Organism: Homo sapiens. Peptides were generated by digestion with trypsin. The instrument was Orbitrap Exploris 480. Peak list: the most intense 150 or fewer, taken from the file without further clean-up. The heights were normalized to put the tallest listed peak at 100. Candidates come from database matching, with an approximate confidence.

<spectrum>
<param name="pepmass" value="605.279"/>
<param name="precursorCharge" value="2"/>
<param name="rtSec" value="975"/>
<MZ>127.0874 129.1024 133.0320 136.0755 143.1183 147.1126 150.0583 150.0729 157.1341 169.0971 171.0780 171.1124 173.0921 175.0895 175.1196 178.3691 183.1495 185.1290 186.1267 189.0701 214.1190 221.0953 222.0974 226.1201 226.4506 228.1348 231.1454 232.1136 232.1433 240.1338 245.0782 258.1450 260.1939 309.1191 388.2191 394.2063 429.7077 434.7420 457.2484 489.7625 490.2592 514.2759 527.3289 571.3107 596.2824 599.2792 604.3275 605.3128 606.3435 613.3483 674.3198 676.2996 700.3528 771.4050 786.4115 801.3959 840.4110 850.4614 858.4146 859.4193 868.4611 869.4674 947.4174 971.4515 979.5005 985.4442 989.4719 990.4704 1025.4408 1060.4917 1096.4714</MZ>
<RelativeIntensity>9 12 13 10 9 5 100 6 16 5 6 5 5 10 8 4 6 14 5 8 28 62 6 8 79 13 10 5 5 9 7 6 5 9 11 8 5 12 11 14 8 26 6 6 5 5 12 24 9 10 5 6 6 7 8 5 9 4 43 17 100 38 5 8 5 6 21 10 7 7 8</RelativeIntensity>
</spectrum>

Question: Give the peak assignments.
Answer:
y1 +M: 150.0583
y2 +A: 221.0953
y9: 1025.4408
y10 +A: 1096.4714
b2 +LA: 185.1290
b5 +EKE: 571.3107
b6 +E: 700.3528
b7 +T: 801.3959
b8 +G: 858.4146
b8++: 429.7077
b9 +M: 989.4719
b10 +A: 1060.4917
b8-H2O: 840.4110
b9-H2O: 971.4515
a2: 157.1341
parent-H2O++: 596.2824
y2 isotope: 222.0974
b8 isotope: 859.4193
b9 isotope: 990.4704

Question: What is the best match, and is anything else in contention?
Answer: LAEKEETGMAM - firm, 99%

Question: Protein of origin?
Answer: Protein-glutamine gamma-glutamyltransferase 2 (TGM2, P21980), residues 465 to 475.

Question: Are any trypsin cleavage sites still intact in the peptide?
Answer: The peptide has 1, after K4.

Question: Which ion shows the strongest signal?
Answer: Peak at m/z 150.0583, assigned y1: the last residue (M), charge 1+.